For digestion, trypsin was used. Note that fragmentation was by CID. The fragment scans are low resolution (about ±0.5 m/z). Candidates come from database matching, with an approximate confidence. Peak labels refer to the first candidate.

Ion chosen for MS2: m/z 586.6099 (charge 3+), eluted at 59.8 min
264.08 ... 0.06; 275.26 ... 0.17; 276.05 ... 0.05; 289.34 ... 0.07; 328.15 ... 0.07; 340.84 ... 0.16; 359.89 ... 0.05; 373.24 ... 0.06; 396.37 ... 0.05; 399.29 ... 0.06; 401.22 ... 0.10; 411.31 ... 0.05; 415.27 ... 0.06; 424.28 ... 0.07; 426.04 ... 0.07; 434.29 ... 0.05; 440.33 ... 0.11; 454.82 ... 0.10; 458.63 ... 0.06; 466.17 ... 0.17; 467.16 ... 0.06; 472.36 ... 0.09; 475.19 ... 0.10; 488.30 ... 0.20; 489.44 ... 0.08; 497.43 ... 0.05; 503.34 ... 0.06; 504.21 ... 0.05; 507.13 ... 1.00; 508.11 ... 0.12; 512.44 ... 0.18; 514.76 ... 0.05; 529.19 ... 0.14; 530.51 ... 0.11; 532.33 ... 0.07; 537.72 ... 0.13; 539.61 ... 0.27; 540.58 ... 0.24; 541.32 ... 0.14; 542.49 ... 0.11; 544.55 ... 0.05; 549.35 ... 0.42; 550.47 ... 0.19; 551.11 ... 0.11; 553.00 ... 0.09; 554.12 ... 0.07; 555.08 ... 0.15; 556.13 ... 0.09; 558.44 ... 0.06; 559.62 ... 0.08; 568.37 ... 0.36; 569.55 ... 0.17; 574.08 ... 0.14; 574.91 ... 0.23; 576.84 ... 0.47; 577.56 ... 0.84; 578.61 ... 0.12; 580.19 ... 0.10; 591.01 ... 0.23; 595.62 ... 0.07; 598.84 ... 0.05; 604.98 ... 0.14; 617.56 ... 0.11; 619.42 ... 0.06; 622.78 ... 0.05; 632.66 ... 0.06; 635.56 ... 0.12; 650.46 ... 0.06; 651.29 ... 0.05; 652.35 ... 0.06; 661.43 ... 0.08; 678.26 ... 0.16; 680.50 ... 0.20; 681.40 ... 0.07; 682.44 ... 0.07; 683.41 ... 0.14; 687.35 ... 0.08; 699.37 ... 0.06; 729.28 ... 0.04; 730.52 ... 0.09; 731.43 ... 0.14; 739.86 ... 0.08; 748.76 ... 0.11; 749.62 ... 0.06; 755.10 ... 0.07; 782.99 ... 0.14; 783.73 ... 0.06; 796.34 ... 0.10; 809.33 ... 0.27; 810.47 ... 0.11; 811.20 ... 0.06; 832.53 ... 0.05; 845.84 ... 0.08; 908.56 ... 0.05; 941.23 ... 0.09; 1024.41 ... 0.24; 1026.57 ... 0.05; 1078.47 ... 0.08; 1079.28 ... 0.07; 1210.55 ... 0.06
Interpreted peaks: y3 +GGR 289.34 | y5 +PY 549.35 | y5²⁺ 275.26 | y6 +M 680.50 | y6²⁺ 340.84 | y7 +E 809.33 | y8 +V 908.56 | y8²⁺ 454.82 | y12²⁺ 604.98 | y15²⁺ +SSI 748.76 | b7 678.26 | b10²⁺ +ATV 475.19 | b11 +E 1078.47 | y4-H2O 434.29 | b8-H2O 731.43 | y5 M+1 550.47 | y6 M+1 681.40 | y7 M+1 810.47 | b11 M+1 1079.28
Top candidate: FDSSIGAATVEMPYGGR
Confidence in the match: secure, 99%
Chemical formula: C76H116N20O26S; Calculated mass: 1756.8090 Da; Bond coverage: 8 of 16; Protein match: Phosphoribosylformylglycinamidine synthase (SAMN02745229_03150, A0A1M6BFQ8); Protein's organism: Butyrivibrio fibrisolvens; Neutral mass: 1756.808 Da; Residues the ladder does not order: F1-D2, S3-I5, G6-A7, A8-T9, P13-Y14, G15-R17